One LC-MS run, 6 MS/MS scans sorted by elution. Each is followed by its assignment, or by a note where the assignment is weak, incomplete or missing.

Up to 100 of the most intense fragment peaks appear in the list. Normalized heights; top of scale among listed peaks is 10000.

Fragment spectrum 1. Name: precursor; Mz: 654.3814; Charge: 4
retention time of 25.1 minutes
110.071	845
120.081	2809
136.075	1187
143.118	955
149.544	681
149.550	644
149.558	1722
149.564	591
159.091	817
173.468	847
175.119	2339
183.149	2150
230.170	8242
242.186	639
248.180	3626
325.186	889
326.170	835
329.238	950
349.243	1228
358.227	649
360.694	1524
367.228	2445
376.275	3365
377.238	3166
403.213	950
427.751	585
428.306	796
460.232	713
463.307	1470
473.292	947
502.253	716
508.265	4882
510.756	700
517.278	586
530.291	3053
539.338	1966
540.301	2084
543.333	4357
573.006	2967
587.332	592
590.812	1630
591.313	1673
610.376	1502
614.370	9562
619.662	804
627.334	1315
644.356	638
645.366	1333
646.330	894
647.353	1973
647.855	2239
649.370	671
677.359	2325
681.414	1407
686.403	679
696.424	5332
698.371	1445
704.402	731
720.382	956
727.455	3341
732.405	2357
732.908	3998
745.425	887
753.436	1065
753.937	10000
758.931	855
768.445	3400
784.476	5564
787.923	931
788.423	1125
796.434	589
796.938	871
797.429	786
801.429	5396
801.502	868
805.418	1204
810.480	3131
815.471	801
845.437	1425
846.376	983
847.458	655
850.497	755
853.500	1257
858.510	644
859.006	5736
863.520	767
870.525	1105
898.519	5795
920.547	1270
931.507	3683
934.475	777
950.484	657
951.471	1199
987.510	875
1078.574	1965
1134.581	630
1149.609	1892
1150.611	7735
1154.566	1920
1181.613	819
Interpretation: (+229.16)-VVDALGNPID(+57.02)GK(+229.16)GPINYK(+229.16)
Confidence in the match: 45%
Assigned peaks: immonium Y (136.08), cleaved tag (230.17), internal NPI (325.19), b1 (329.24), y1 (376.28), b2 (428.31), y2 (539.34), b3 (543.33), y11+++ (573.01), internal D(+57.02)GK(+229.16) (587.33), b4 (614.37), internal D(+57.02)GK(+229.16)G (644.36), b5 (727.46), y9-NH3++ (745.43), y9++ (753.94), b6 (784.48), y10++ (810.48), y11-NH3++ (850.50), y11++ (859.01), y5 (863.52), a7 (870.53), b7 (898.52), y6 (920.55)

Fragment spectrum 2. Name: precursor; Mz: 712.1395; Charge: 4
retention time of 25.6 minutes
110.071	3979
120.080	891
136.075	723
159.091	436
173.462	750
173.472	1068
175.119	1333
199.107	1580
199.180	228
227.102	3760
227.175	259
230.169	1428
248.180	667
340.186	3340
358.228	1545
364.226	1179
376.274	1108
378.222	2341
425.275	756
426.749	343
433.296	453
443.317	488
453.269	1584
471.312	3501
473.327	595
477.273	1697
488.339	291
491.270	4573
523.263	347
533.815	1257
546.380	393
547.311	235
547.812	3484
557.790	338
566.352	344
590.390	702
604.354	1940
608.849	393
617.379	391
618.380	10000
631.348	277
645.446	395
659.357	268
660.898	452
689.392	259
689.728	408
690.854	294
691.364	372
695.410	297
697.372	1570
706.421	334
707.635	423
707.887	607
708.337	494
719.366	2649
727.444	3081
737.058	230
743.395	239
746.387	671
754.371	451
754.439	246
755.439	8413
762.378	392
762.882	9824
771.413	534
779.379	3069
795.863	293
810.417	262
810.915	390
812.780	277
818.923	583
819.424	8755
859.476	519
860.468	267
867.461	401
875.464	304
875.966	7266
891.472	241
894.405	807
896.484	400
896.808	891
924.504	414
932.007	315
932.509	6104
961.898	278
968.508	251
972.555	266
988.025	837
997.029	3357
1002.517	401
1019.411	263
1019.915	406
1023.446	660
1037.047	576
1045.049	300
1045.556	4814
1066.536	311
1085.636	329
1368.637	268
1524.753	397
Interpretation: (+229.16)-QLFHPELLISGK(+229.16)EDAANNYAR via the M+1 peak
Confidence in the match: 99%
Modifications: a TMT 6/10/11-plex tag on the N-terminus and a TMT 6/10/11-plex tag on K12 | Formula: C122[13C]8H204N32[15N]2O37 | Stretches of unproven order: A16-N17, Y19-A20
Assigned peaks: immonium H (110.07), immonium F (120.08), immonium Y (136.08), y1 (175.12), internal PE-CO (199.11), internal LL-CO (199.18), internal PE (227.10), internal LL (227.18), cleaved tag (230.17), internal PEL (340.19), b1 (358.23), b4++ (378.22), b5++ (426.75), a2 (443.32), internal PELL (453.27), b2 (471.31), b6++ (491.27), y4 (523.26), b7++ (547.81), internal PELLI (566.35), a3 (590.39), b8++ (604.35), b3 (618.38), internal GK(+229.16)ED (659.36), b9++ (660.90), b14+++ (689.39), b14+++ isotope (689.73), y10++ (690.85), b10-H2O++ (695.41), y17+++ (697.37), precursor-NH3++++ (707.64), precursor-NH3++++ isotope (707.89), y6 (708.34), y11++ (719.37), a4 (727.44), y12-NH3++ (754.37), b4 (755.44), y12++ (762.88), y7 (779.38), y13-H2O++ (810.42), y13-NH3++ (810.92), b18+++ (812.78), y13++ (819.42), y14-NH3++ (867.46), y14++ (875.97), y8 (894.41), y15++ (932.51), y16-H2O++ (988.03), y16++ (997.03), y9 (1023.45), y17-NH3++ (1037.05), y17++ (1045.56), y12 (1524.75)

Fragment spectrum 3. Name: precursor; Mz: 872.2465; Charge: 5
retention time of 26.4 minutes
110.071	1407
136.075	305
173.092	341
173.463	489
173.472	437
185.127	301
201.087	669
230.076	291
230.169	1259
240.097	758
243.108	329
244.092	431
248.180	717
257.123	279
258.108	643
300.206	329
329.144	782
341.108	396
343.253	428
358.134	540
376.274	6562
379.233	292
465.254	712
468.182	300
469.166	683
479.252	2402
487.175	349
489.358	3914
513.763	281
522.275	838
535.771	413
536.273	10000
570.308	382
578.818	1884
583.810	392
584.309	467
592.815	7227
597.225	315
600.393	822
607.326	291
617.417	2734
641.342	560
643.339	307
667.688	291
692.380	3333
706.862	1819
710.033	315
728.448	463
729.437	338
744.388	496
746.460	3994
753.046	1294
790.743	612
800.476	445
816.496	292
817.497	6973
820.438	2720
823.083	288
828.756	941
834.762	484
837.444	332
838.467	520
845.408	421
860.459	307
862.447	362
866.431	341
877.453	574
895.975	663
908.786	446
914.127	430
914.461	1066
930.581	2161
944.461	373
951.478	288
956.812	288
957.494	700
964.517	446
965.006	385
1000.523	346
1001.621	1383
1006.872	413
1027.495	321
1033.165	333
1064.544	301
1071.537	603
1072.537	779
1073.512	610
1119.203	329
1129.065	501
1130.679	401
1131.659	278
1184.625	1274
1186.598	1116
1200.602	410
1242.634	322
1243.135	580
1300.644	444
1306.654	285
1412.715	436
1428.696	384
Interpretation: (+229.16)-IYADQHNIPMPPLAHAEELNQQQNDQEAIAEQLK(+229.16) via the M+2 peak
Confidence in the match: 75%
Other candidates: (+229.16)-IYADQHNIPMPPLAHAEELNQQQN(+0.98)DQEAIAEQLK(+229.16) via the M+1 peak (10%)
Assigned peaks for the leading candidate: immonium H (110.07), immonium Y (136.08), internal AE-CO (173.09), internal LA (185.13), internal AE (201.09), internal ND (230.08), cleaved tag (230.17), internal QE-H2O (240.10), internal NQ (243.11), internal DQ (244.09), internal QQ (257.12), internal QE (258.11), internal QEA (329.14), b1 (343.25), internal QND (358.13), y1 (376.27), internal PPLA (379.23), b6++ (479.25), internal NDQE (487.18), y2 (489.36), b7++ (536.27), b8-H2O++ (583.81), b8-H2O++ isotope (584.31), b8++ (592.82), y3-NH3 (600.39), internal PMPPLA (607.33), y3 (617.42), b9++ (641.34), b15+++ (643.34), b4 (692.38), b10++ (706.86), b17+++ (710.03), y4-H2O (728.45), y4-NH3 (729.44), y4 (746.46), b18+++ (753.05), b19+++ (790.74), y5-NH3 (800.48), y5 (817.50), b5 (820.44), b20+++ (828.76), b13++ (860.46), b14++ (895.98), b22+++ (914.13), b22+++ isotope (914.46), y6 (930.58), b23+++ (956.81), b6 (957.49), y7 (1001.62), b25+++ (1033.17), b17++ (1064.54), b7 (1071.54), b7 isotope (1072.54), b18++ (1129.07), b8 (1184.63), b20++ (1242.63), b20++ isotope (1243.14), b21++ (1306.65), b10 (1412.72)

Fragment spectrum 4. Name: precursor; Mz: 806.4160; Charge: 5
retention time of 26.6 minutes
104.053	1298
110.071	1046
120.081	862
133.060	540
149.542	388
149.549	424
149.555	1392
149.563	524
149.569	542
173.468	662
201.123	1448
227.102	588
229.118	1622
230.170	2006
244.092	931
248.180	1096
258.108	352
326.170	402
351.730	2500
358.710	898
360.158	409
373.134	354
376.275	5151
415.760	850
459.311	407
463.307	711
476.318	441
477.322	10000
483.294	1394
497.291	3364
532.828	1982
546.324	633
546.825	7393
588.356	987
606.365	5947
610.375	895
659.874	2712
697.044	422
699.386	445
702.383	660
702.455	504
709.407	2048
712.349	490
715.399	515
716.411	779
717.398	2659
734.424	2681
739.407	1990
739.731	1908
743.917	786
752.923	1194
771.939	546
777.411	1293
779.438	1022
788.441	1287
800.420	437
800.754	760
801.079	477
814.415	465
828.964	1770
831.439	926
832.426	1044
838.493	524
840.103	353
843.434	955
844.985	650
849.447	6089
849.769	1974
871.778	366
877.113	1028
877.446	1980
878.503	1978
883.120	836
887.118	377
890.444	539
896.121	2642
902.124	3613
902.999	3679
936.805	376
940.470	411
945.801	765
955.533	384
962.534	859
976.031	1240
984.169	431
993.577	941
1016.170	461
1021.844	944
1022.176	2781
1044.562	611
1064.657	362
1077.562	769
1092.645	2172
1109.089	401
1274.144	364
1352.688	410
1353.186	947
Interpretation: (+229.16)-K(+229.16)DQYVPEVSALDFHQNSETGMLDIDQETK(+229.16) via the M+3 peak
Confidence in the match: 90%
Other candidates: (+229.16)-K(+229.16)DQYVPEVSALDFHQ(+0.98)NSETGMLDIDQETK(+229.16) via the M+2 peak (5%)
Modifications: a TMT 6/10/11-plex tag on the N-terminus, a TMT 6/10/11-plex tag on K1 and a TMT 6/10/11-plex tag on K29 | Formula: C167[13C]12H281N40[15N]3O59S | Stretches of unproven order: K1-D2, P6-E7, D12-F13, Q15-N16, S17-T19
Assigned peaks for the leading candidate: immonium M (104.05), immonium H (110.07), immonium F (120.08), internal EV-CO (201.12), internal PE (227.10), internal EV (229.12), cleaved tag (230.17), internal DQ (244.09), internal QE (258.11), internal VPE (326.17), b2++ (351.73), y4-H2O++ (358.71), internal MLD (360.16), internal DQE (373.13), y1 (376.28), b3++ (415.76), y2-H2O (459.31), y2 (477.32), b4++ (497.29), b5++ (546.83), y3-H2O (588.36), y3 (606.37), b7++ (659.87), b2 (702.46), b8++ (709.41), y4-H2O (716.41), y4-NH3 (717.40), y4 (734.42), b9-H2O++ (743.92), b9++ (752.92), b16+++ (777.41), b10-H2O++ (779.44), b10++ (788.44), y5-H2O (831.44), y5-NH3 (832.43), b11++ (844.99), y5 (849.45), b19+++ (883.12), b20+++ (902.12), b21+++ (945.80), y6 (962.53), b13++ (976.03), b4 (993.58), b23+++ (1021.84), b23+++ isotope (1022.18), b14++ (1044.56), y7 (1077.56), b5 (1092.65), b20++ (1352.69), b20++ isotope (1353.19)

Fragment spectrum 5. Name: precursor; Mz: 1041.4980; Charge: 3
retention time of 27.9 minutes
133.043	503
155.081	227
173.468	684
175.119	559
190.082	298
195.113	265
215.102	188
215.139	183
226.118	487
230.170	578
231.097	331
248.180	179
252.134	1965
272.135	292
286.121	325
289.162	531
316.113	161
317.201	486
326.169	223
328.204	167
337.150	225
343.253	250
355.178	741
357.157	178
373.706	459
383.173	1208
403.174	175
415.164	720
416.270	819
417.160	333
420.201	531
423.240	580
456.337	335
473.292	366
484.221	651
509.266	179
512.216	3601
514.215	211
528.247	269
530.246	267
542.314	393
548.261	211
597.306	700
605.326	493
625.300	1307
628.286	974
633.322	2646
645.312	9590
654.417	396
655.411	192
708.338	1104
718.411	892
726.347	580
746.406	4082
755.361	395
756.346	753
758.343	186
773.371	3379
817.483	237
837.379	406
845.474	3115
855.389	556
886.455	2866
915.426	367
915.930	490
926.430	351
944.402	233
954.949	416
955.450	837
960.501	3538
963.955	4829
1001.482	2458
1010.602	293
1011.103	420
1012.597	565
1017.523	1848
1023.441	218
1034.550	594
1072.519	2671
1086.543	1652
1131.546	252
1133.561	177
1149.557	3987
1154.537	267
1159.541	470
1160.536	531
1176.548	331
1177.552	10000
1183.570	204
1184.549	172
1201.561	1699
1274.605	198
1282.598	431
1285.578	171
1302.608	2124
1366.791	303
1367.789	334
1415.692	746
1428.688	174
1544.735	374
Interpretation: (+229.16)-SVGC(+57.02)IVDGC(+57.02)PPGM(+15.99)ELTEADIQPQMNR via the M+3 peak
Confidence in the match: 90%
Modifications: a TMT 6/10/11-plex tag on the N-terminus, carbamidomethylation on C4, carbamidomethylation on C9 and oxidation on M13 | Formula: C125[13C]4H212N35[15N]O45S4 | Stretches of unproven order: P11-G12
Assigned peaks: immonium C(cam) (133.04), internal PG (155.08), y1 (175.12), internal PP (195.11), internal VD (215.10), internal LT (215.14), internal QP (226.12), cleaved tag (230.17), internal TE (231.10), internal PPG (252.13), y2-NH3 (272.14), y2 (289.16), internal EAD (316.11), b1 (317.20), internal PQM (357.16), y3-NH3 (403.17), b2 (416.27), internal TEAD (417.16), y3 (420.20), b3 (473.29), y9-NH3++ (528.25), y4-H2O (530.25), y4 (548.26), a4 (605.33), y5-NH3 (628.29), b4 (633.32), y5 (645.31), a5 (718.41), b5 (746.41), y6-NH3 (756.35), y6 (773.37), a6 (817.48), y14-H2O++ (837.38), b6 (845.47), y7 (886.46), b7 (960.50), y8 (1001.48), b8 (1017.52), y9 (1072.52), a9 (1149.56), b9-H2O (1159.54), b9-H2O isotope (1160.54), b9 (1177.55), y10 (1201.56), b10 (1274.61), y11-NH3 (1285.58), y11 (1302.61), y12 (1415.69), b12 (1428.69), y13 (1544.74)

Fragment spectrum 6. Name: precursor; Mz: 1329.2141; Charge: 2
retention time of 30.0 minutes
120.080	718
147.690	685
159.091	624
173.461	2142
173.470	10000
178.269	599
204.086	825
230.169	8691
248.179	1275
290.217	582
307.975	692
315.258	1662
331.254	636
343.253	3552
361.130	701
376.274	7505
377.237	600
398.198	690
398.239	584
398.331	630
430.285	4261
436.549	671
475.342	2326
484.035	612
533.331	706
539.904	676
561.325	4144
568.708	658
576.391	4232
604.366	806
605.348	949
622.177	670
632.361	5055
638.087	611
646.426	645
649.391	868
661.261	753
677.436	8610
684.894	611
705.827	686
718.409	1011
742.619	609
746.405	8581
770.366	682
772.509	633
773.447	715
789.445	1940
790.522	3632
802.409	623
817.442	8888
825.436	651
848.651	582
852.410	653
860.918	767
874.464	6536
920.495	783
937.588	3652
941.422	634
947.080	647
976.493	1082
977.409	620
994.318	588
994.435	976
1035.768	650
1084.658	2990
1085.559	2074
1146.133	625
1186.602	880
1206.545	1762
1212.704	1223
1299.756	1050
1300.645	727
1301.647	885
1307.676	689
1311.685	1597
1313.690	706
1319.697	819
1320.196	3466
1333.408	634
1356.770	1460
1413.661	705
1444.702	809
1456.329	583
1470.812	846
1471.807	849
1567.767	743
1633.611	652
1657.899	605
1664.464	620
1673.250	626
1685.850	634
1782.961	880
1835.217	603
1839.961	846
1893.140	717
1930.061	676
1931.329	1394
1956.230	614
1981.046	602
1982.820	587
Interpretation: (+229.16)-LSMANAGPNTNGSQFFITTVK(+229.16) via the M+1 peak
Confidence in the match: 99%
Modifications: a TMT 6/10/11-plex tag on the N-terminus and a TMT 6/10/11-plex tag on K21 | Formula: C112[13C]8H192N28[15N]2O35S | Stretches of unproven order: P8-N9
Assigned peaks: immonium F (120.08), cleaved tag (230.17), a1 (315.26), b1 (343.25), y1 (376.27), b2 (430.29), y2 (475.34), a3 (533.33), b3 (561.33), y3 (576.39), a4 (604.37), b4 (632.36), y4 (677.44), a5 (718.41), b5 (746.41), y5-H2O (772.51), a6 (789.45), y5 (790.52), b6 (817.44), b7 (874.46), y15++ (920.50), y6 (937.59), y7 (1084.66), b9 (1085.56), b10 (1186.60), y9 (1299.76), b11 (1300.65), b11 isotope (1301.65), precursor-H2O++ (1319.70), precursor-NH3++ (1320.20), y10 (1356.77), b13 (1444.70), y11 (1470.81), y11 isotope (1471.81), y14 (1782.96), y15 (1839.96)

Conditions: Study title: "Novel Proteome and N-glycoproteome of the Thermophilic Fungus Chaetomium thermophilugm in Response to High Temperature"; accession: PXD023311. Material from Thermochaetoides thermophila was analysed. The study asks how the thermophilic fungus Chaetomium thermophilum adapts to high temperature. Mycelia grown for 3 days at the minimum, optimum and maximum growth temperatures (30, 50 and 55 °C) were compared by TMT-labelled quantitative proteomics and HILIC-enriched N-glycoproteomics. Sample details: strain: CGMCC 3.17990; material: mycelium; medium: CCM medium; time: 3 days growth; temperature: 30, 50 and 55 °C mixed in one TMT set; fraction: 12. The digestion used trypsin. Fragmentation: HCD; instrument: Q Exactive Plus.